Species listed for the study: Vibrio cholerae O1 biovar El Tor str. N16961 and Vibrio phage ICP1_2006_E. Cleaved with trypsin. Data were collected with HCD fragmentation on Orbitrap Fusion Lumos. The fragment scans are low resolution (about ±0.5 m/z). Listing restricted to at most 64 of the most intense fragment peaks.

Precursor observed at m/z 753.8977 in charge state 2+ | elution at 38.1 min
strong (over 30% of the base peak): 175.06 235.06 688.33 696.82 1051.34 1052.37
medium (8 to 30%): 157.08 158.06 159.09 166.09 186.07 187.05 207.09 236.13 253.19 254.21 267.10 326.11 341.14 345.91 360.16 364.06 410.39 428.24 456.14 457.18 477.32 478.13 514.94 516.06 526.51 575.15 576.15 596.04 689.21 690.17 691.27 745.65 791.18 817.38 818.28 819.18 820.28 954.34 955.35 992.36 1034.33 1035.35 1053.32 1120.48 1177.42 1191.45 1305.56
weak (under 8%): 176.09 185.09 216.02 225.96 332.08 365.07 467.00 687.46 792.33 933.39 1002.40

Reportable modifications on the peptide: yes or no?
None to report.

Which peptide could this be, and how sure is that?
DALRPHELSQGQR - 0.99

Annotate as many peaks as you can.
157.08 -> y1-18; 159.09 -> a2; 175.06 -> y1; 187.05 -> b2; 360.16 -> y3; 428.24 -> a4; 456.14 -> b4; 575.15 -> y5; 576.15 -> y5+i; 687.46 -> y12-18^2; 688.33 -> y6; 696.82 -> y12^2; 817.38 -> y7; 954.34 -> y8; 1002.40 -> b9-17; 1051.34 -> y9

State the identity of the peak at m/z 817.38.
It is y7 at m/z 817.38: the last 7 residues (ELSQGQR), charge 1+.